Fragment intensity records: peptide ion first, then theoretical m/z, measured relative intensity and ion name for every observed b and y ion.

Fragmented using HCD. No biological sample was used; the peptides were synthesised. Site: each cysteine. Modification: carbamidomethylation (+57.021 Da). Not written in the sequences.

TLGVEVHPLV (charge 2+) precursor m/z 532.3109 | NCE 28
  [118.086,40] [y1]
  [215.139,360] [b2]
  [272.160,120] [b3]
  [328.223,70] [y3]
  [371.229,20] [b4]
  [465.282,70] [y4]
  [481.787,30] [y9 2+]
  [564.350,50] [y5]
  [693.393,160] [y6]
  [736.399,20] [b7]
  [792.461,70] [y7]
  [849.483,999] [y8]
  [962.567,20] [y9]

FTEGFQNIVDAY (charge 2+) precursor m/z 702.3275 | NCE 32
  [182.081,999] [y1]
  [249.123,70] [b2]
  [253.118,330] [y2]
  [368.145,60] [y3]
  [378.166,30] [b3]
  [435.187,60] [b4]
  [467.214,40] [y4]
  [582.256,80] [b5]
  [710.314,120] [b6]
  [824.357,260] [b7]
  [937.441,200] [b8]
  [1151.537,30] [b10]

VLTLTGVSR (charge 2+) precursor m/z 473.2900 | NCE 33
  [175.119,190] [y1]
  [213.160,230] [b2]
  [262.151,40] [y2]
  [314.207,80] [b3]
  [361.219,20] [y3]
  [418.241,180] [y4]
  [519.289,529] [y5]
  [632.373,280] [y6]
  [733.420,999] [y7]
  [846.504,140] [y8]

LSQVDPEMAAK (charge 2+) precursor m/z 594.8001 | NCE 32
  [147.113,80] [y1]
  [201.123,130] [b2]
  [218.150,80] [y2]
  [289.187,110] [y3]
  [323.665,140] [y6 2+]
  [329.182,110] [b3]
  [381.179,40] [y7 2+]
  [420.228,140] [y4]
  [428.250,30] [b4]
  [494.742,20] [y9 2+]
  [543.277,20] [b5]
  [549.270,40] [y5]
  [646.323,999] [y6]
  [761.350,480] [y7]
  [860.418,410] [y8]
  [971.450,110] [b9]
  [988.477,80] [y9]
  [1075.509,130] [y10]

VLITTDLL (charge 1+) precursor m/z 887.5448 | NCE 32
  [213.160,999] [b2]
  [245.186,110] [y2]
  [326.244,390] [b3]
  [360.213,30] [y3]
  [427.292,260] [b4]
  [461.261,20] [y4]
  [528.339,20] [b5]
  [562.308,40] [y5]
  [643.366,350] [b6]
  [675.392,20] [y6]
  [756.450,50] [b7]

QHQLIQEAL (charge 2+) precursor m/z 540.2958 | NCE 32
  [132.102,839] [y1]
  [203.139,649] [y2]
  [254.137,40] [b4 2+]
  [266.125,370] [b2]
  [310.679,170] [b5 2+]
  [332.182,50] [y3]
  [374.709,360] [b6 2+]
  [394.183,490] [b3]
  [439.230,220] [b7 2+]
  [460.240,50] [y4]
  [474.749,20] [b8 2+]
  [507.267,819] [b4]
  [620.352,999] [b5]
  [748.410,420] [b6]
  [877.453,310] [b7]
  [948.490,110] [b8]

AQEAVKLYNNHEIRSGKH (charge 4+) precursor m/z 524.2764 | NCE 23
  [156.077,178] [y1]
  [200.103,214] [b2]
  [349.209,36] [y6 2+]
  [565.641,71] [y14 3+]
  [589.320,214] [y15 3+]
  [596.302,36] [y10 2+]
  [632.334,999] [y16 3+]
  [647.010,143] [b17 3+]

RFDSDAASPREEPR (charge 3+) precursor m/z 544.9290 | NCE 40
  [175.119,490] [y1]
  [272.172,999] [y2]
  [304.177,20] [b2]
  [346.654,10] [b6 2+]
  [392.209,30] [y6 2+]
  [401.214,60] [y3]
  [419.204,160] [b3]
  [435.725,20] [y7 2+]
  [506.236,40] [b4]
  [506.762,270] [y9 2+]
  [530.257,80] [y4]
  [552.265,80] [b10 2+]
  [564.276,20] [y10 2+]
  [607.792,120] [y11 2+]
  [616.786,50] [b11 2+]
  [621.263,420] [b5]
  [665.305,40] [y12 2+]
  [681.308,220] [b12 2+]
  [692.300,190] [b6]
  [738.839,120] [y13 2+]
  [763.337,110] [b7]
  [850.369,60] [b8]
  [870.443,20] [y7]